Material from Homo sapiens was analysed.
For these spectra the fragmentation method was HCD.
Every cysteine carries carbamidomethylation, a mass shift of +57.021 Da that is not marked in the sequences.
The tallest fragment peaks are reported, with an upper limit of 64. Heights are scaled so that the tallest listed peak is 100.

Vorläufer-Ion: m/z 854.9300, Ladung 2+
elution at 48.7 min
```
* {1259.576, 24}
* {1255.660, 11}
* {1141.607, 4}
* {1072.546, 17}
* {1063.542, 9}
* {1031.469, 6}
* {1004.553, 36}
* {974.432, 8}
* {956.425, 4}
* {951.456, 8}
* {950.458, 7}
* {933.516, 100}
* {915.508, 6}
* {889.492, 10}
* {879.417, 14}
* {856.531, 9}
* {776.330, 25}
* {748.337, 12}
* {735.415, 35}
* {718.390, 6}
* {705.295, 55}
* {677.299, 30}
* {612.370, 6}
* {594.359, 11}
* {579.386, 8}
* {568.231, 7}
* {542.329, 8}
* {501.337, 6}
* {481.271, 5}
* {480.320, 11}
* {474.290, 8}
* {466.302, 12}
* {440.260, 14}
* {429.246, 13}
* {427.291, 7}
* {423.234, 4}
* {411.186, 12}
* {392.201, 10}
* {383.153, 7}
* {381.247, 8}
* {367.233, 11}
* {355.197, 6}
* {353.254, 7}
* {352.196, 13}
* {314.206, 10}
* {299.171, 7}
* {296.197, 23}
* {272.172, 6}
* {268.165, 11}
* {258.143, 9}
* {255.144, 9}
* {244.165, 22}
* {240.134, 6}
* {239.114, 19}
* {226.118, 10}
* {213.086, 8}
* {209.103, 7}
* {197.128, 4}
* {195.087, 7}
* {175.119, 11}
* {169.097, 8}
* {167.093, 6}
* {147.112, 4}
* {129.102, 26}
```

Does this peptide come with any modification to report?
Yes; cyclisation to pyroglutamate on the N-terminus.

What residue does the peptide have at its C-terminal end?
It is arginine (R).

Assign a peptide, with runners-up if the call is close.
(pyro)-QSSPAGGHAPTPPTPAPR
Chance of being right: 90%

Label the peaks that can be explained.
175.12 is y1 +R, 272.17 is y2 +P, 440.26 is y4 +PA, 735.42 is y7 +PPT, 933.52 is y9 +PT, 1004.55 is y10 +A, 1141.61 is y11 +H, 1255.66 is y13 +GG, 383.15 is b4, 568.23 is b7 +AGG, 705.30 is b8 +H, 776.33 is b9 +A, 974.43 is b11 +PT, 255.14 is y2-NH3, 423.23 is y4-NH3, 718.39 is y7-NH3, 915.51 is y9-H2O, 956.43 is b11-H2O, 677.30 is a8, 748.34 is a9, 167.09 is int. GH-CO, 169.10 is int. PA, 195.09 is int. GH, 209.10 is int. HA, 226.12 is int. PAG

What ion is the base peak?
The ion observed at m/z 933.516 is y9. It represents the last 9 residues (PTPPTPAPR), charge 1+.

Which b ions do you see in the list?
b4, b7, b8, b9 and b11.

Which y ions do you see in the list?
y1, y2, y4, y7, y9, y10, y11 and y13.